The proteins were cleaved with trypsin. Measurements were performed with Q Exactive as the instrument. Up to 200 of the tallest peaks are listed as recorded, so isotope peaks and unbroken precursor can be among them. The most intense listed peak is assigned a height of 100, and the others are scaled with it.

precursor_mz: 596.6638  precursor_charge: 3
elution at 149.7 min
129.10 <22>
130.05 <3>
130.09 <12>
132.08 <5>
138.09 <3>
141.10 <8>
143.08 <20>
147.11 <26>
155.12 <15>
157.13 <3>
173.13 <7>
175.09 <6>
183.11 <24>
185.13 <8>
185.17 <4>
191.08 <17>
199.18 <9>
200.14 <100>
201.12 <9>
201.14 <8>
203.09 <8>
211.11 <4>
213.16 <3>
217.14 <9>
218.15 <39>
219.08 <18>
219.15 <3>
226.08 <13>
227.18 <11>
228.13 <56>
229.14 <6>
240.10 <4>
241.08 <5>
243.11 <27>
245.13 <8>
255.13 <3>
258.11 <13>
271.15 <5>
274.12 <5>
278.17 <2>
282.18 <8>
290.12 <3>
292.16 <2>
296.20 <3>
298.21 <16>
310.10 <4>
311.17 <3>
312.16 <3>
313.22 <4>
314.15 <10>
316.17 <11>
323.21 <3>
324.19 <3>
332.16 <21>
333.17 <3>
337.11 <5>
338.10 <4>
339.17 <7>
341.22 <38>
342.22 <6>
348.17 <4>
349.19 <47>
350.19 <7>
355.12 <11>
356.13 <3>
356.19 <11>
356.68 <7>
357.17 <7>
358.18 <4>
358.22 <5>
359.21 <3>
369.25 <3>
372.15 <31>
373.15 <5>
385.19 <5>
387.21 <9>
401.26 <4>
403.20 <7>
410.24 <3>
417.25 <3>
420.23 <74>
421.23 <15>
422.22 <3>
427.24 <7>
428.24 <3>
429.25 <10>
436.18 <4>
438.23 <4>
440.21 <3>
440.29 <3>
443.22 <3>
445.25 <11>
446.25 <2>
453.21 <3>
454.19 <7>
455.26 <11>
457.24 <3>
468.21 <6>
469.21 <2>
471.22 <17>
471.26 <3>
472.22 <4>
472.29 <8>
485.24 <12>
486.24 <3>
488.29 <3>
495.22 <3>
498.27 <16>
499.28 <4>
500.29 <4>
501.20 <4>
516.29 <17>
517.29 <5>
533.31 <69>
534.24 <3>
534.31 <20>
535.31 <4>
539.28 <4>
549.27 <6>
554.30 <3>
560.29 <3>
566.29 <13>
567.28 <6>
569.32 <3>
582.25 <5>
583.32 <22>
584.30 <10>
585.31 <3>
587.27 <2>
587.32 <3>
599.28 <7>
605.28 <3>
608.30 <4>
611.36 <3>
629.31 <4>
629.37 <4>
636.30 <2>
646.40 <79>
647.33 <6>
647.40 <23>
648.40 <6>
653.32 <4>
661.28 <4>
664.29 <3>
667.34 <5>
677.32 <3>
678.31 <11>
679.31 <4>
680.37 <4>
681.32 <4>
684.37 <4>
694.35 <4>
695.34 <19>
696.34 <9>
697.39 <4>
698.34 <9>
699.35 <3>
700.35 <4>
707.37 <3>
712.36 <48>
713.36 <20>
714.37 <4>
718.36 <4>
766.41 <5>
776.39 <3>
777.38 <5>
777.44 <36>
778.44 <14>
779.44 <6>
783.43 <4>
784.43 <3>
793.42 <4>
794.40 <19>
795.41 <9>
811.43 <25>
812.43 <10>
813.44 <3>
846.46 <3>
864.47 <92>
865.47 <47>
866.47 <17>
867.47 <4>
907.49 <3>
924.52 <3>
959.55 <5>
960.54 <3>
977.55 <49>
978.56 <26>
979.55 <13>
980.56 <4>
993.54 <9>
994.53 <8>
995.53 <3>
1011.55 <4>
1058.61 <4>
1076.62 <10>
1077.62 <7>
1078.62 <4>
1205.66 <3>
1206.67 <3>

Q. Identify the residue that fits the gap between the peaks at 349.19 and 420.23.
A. Gap of 71.04 observed, consistent with residue mass 71.04 for alanine (A).

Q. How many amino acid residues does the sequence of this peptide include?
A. It contains 16 residues.

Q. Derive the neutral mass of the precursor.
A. Mass (neutral) 1786.970 Da, computed as (m/z − 1.00728) × 3.

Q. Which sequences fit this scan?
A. NLINQEVLSMLLAMAK, very high

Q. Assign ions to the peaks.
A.
147.11 y1
218.15 y2
349.19 y3
420.23 y4
533.31 y5
646.40 y6
777.44 y7
864.47 y8
977.55 y9
1076.62 y10
1205.66 y11
228.13 b2
341.22 b3
455.26 b4
583.32 b5
712.36 b6
811.43 b7
924.52 b8
1011.55 b9
129.10 y1-H2O
130.09 y1-NH3
201.12 y2-NH3
332.16 y3-NH3
403.20 y4-NH3
516.29 y5-NH3
629.37 y6-NH3
846.46 y8-H2O
959.55 y9-H2O
1058.61 y10-H2O
211.11 b2-NH3
323.21 b3-H2O
324.19 b3-NH3
438.23 b4-NH3
566.29 b5-NH3
694.35 b6-H2O
695.34 b6-NH3
793.42 b7-H2O
794.40 b7-NH3
907.49 b8-NH3
993.54 b9-H2O
200.14 a2
313.22 a3
684.37 a6
783.43 a7
157.13 int(LA-CO)
175.09 int(AM-CO)
185.13 int(LA)
185.17 int(VL-CO)
191.08 int(SM-CO)
199.18 int(LI-CO)
203.09 int(AM)
213.16 int(VL)
217.14 int(ML-CO)
219.08 int(SM)
227.18 int(LI)
240.10 int(QE-H2O)
243.11 int(NQ)
245.13 int(ML)
258.11 int(QE)
274.12 int(AMA)
298.21 int(LLA)
316.17 int(LAM)
339.17 int(QEV-H2O)
356.19 int(INQ)
357.17 int(QEV)
358.22 int(MLL)
372.15 int(NQE)
387.21 int(LAMA)
429.25 int(MLLA)
445.25 int(LSML)
471.22 int(NQEV)
485.24 int(INQE)
201.14 a2 13C
219.15 y2 13C
229.14 b2 13C
333.17 y3-NH3 13C
342.22 b3 13C
350.19 y3 13C
358.18 int(QEV) 13C
373.15 int(NQE) 13C
421.23 y4 13C
446.25 int(LSML) 13C
472.22 int(NQEV) 13C
486.24 int(INQE) 13C
517.29 y5-NH3 13C
534.31 y5 13C
535.31 y5 13C2
647.40 y6 13C
648.40 y6 13C2
696.34 b6-NH3 13C
713.36 b6 13C
714.37 b6 13C2
778.44 y7 13C
779.44 y7 13C2
784.43 a7 13C
795.41 b7-NH3 13C
812.43 b7 13C
813.44 b7 13C2
865.47 y8 13C
866.47 y8 13C2
867.47 y8 13C3
960.54 y9-H2O 13C
978.56 y9 13C
979.55 y9 13C2
980.56 y9 13C3
994.53 b9-H2O 13C
995.53 b9-H2O 13C2
1077.62 y10 13C
1078.62 y10 13C2
1206.67 y11 13C

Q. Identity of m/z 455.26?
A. The signal at m/z 455.26 corresponds to b4, namely the first 4 residues (NLIN), charge 1+.